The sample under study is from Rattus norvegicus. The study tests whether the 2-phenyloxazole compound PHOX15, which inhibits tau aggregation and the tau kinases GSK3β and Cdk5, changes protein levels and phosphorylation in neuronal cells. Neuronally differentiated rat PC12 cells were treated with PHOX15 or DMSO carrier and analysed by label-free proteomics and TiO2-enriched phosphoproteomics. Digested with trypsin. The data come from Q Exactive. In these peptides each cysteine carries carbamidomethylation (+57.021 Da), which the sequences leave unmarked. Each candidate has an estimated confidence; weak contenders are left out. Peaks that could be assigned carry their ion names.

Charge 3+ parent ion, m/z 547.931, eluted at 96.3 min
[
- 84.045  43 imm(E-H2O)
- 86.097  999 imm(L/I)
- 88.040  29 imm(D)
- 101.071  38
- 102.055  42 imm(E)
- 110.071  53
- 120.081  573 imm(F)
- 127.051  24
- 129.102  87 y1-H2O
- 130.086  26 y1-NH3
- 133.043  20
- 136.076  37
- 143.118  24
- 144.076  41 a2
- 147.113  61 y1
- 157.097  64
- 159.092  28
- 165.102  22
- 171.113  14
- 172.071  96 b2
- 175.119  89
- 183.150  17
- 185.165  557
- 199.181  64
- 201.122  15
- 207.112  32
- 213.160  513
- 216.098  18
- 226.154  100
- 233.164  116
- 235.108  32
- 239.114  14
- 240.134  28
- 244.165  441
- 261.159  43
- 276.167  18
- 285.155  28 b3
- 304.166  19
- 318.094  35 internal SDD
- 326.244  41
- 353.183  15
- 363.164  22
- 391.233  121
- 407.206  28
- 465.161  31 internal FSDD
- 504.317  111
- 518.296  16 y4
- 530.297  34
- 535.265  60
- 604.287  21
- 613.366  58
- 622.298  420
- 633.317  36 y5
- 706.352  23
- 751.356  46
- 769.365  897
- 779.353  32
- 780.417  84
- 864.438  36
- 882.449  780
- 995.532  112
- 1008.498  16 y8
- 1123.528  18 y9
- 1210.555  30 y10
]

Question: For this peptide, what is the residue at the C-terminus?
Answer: Residue: lysine (K).

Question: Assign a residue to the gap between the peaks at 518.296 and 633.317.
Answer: Subtraction gives 115.021, which matches the residue mass of aspartate (D) (115.027).

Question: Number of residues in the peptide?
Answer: 14 residues.

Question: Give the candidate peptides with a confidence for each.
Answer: NGIFSDDIFDNKEK
Confidence: high, 99%
Other candidates: none
Likely co-fragmented peptide: VLIFSQMTR (2+), giving y1 175.119, b2 213.160, y2 276.167, b3 326.244, y3 407.206, y4 535.265, y5 622.298, y6 769.365, y7 882.449, y8 995.532